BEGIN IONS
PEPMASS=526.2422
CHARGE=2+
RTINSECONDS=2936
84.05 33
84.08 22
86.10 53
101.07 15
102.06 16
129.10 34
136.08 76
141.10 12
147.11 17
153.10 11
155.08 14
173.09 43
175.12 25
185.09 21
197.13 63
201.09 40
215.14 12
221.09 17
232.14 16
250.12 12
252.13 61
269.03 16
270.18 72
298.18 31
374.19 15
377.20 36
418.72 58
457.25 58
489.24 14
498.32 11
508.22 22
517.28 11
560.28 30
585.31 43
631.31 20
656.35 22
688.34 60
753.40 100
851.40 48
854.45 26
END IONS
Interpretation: AEYGAAQEGR
Match confidence: firm, 99%
Theoretical neutral mass: 1050.4730 Da
Error: -3.0 ppm
Explained intensity: 33%
Neutral mass: 1050.470 Da
Order not shown by the fragments: A1-E2, Q7-E8
Assignments: 84.05 imm E-H2O; 101.07 imm Q; 102.06 imm E; 136.08 imm Y; 173.09 a2; 175.12 y1; 201.09 b2; 232.14 y2; 489.24 y4; 560.28 y5; 631.31 y6; 688.34 y7; 851.40 y8

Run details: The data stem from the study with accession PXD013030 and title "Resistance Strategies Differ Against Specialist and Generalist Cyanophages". Recorded for this sample: organism: Synechococcus; treatment: cyanophage infection. Proteolysis was carried out with trypsin. How were the spectra acquired? On Q Exactive, using HCD.